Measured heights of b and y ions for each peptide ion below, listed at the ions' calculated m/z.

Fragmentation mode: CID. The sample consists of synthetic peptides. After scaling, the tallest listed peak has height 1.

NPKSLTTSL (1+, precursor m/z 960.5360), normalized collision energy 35
320.182, 0.01 (y3); 340.198, 0.06 (b3); 421.229, 0.01 (y4); 427.230, 0.04 (b4); 540.314, 0.12 (b5); 621.345, 0.02 (y6); 641.362, 0.21 (b6); 742.409, 0.42 (b7)
749.440, 1.00 (y7); 829.441, 0.49 (b8); 846.493, 0.19 (y8)

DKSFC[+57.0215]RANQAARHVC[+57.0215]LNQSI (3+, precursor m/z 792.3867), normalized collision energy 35
244.129, 0.02 (b2); 319.634, 0.01 (b5++); 331.161, 0.01 (b3); 347.193, 0.04 (y3); 397.684, 0.01 (b6++); 461.235, 0.05 (y4); 478.230, 0.01 (b4); 490.224, 0.01 (b8++)
554.254, 0.03 (b9++); 574.320, 0.03 (y5); 589.772, 0.04 (b10++); 599.311, 0.01 (y10++); 625.291, 0.05 (b11++); 634.830, 0.01 (y11++); 698.859, 0.10 (y12++); 703.341, 0.16 (b12++)
734.350, 0.52 (y6); 755.881, 0.04 (y13++); 771.871, 0.23 (b13++); 794.361, 0.01 (b6); 821.405, 0.96 (b14++); 833.419, 0.04 (y7); 865.398, 0.02 (b7); 869.450, 0.01 (y15++)
901.420, 0.09 (b15++); 949.465, 0.08 (y16++); 957.962, 0.99 (b16++); 970.477, 0.08 (y8); 979.441, 0.03 (b8); 1014.984, 1.00 (b17++); 1022.999, 0.04 (y17++); 1066.516, 0.46 (y18++)
1079.013, 0.59 (b18++); 1107.500, 0.01 (b9); 1122.529, 0.05 (b19++); 1126.579, 0.02 (y9); 1130.563, 0.01 (y19++); 1178.537, 0.01 (b10); 1197.616, 0.02 (y10); 1249.574, 0.01 (b11)
1268.653, 0.02 (y11)

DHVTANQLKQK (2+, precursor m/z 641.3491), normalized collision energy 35
253.093, 0.45 (b2); 275.171, 0.07 (y2); 352.162, 0.40 (b3); 403.266, 0.08 (y3); 415.248, 0.04 (y7++); 440.220, 0.02 (b8++); 453.209, 0.14 (b4); 504.267, 0.03 (b9++)
515.306, 0.07 (y9++); 516.350, 0.12 (y4); 524.246, 0.06 (b5); 568.296, 0.26 (b10++); 583.836, 1.00 (y10++); 644.409, 0.01 (y5); 758.452, 0.12 (y6); 766.348, 0.08 (b7)
829.489, 0.21 (y7); 879.432, 0.33 (b8); 930.537, 0.63 (y8); 1007.527, 0.27 (b9); 1029.605, 0.37 (y9); 1135.585, 0.14 (b10)

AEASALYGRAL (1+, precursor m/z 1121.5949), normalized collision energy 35
359.156, 0.01 (b4); 359.240, 0.01 (y3); 416.262, 0.02 (y4); 430.193, 0.02 (b5); 543.277, 0.03 (b6); 579.325, 0.05 (y5); 692.409, 0.02 (y6); 706.341, 0.01 (b7)
763.362, 0.04 (b8); 763.446, 0.04 (y7); 850.478, 0.05 (y8); 919.463, 0.32 (b9); 921.515, 1.00 (y9); 990.500, 0.16 (b10); 1050.558, 0.01 (y10)

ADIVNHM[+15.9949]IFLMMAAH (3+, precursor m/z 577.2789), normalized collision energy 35
187.071, 0.02 (b2); 215.099, 0.01 (y4++); 227.114, 0.03 (y2); 280.620, 0.06 (y5++); 298.151, 0.08 (y3); 300.155, 0.07 (b3); 325.666, 0.01 (b6++); 337.162, 0.07 (y6++)
399.184, 0.08 (b7++); 399.224, 0.08 (b4); 410.696, 0.07 (y7++); 429.191, 0.37 (y4); 455.726, 0.17 (b8++); 467.238, 0.02 (y8++); 513.267, 0.05 (b5); 529.260, 0.73 (b9++)
540.756, 0.17 (y9++); 560.232, 1.00 (y5); 585.802, 0.23 (b10++); 609.285, 0.04 (y10++); 650.326, 0.03 (b6); 651.323, 0.36 (b11++); 666.307, 0.27 (y11++); 673.316, 0.65 (y6)
715.841, 0.48 (y12++); 716.843, 0.27 (b12++); 752.361, 0.09 (b13++); 772.383, 0.32 (y13++); 787.880, 0.06 (b14++); 797.361, 0.07 (b7); 820.384, 0.25 (y7); 829.896, 0.03 (y14++)
910.445, 0.15 (b8); 933.469, 0.01 (y8); 1057.514, 0.10 (b9); 1080.504, 0.01 (y9); 1170.598, 0.06 (b10); 1301.638, 0.01 (b11); 1430.674, 0.01 (y12)

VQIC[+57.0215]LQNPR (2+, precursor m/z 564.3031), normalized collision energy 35
175.119, 0.02 (y1); 228.134, 0.41 (b2); 272.172, 0.24 (y2); 314.182, 0.01 (y5++); 341.218, 0.14 (b3); 386.215, 0.30 (y3); 394.198, 0.01 (y6++); 450.740, 0.18 (y7++)
501.249, 0.07 (b4); 514.273, 0.28 (y4); 514.769, 0.28 (y8++); 614.333, 0.11 (b5); 627.357, 0.18 (y5); 742.392, 0.16 (b6); 787.388, 0.62 (y6); 856.435, 0.17 (b7)
900.472, 1.00 (y7); 953.487, 0.01 (b8); 1028.531, 0.01 (y8)